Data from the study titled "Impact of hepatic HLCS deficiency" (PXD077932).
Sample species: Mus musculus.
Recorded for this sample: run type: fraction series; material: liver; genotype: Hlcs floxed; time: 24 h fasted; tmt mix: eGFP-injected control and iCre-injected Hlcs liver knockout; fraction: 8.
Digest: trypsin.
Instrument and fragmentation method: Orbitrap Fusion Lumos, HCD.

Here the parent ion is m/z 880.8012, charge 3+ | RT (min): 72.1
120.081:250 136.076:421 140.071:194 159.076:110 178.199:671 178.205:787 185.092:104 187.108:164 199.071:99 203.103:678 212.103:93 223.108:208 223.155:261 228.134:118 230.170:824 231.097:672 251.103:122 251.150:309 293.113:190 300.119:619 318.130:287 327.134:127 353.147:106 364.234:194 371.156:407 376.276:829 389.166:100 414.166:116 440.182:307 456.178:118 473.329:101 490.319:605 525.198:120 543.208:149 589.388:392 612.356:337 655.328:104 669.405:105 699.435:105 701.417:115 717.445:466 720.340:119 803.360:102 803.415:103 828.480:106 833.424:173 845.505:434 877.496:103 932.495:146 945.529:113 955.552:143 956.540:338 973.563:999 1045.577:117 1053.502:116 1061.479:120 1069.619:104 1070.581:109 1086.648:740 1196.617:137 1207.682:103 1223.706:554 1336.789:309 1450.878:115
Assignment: TESALSYYEFLLHIQQQVNK(tmt)
ID confidence: 99%
Competing matches: none
Mods: a TMT 6/10/11-plex tag on K20
Molecular formula: C118[13C]4H187N28[15N]O36
Theoretical neutral mass: 2639.3798 Da
Precursor mass error: +0.7 ppm
Cleavages seen: 12 of 19
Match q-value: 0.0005
Protein's organism: Mus musculus
What each peak is:
mz,ion
120.081,F immonium
136.076,Y immonium
159.076,int(SA)
203.103,a2
223.108,int(SY-CO)
223.155,int(LH-CO)
228.134,int(QV)
230.170,whole tag
231.097,b2
251.103,int(SY)
251.150,int(LH)
293.113,int(YE)
300.119,b3-H2O
318.130,b3
327.134,int(YY)
364.234,int(LLH)
371.156,b4-H2O
376.276,y1
389.166,b4
414.166,int(SYY)
440.182,int(YEF)
456.178,int(YYE)
490.319,y2
543.208,int(SYYE)
589.388,y3
612.356,y8++
699.435,y4-H2O
717.445,y4
828.480,y5-NH3
845.505,y5
956.540,y6-NH3
973.563,y6
1069.619,y7-NH3
1086.648,y7
1223.706,y8
1336.789,y9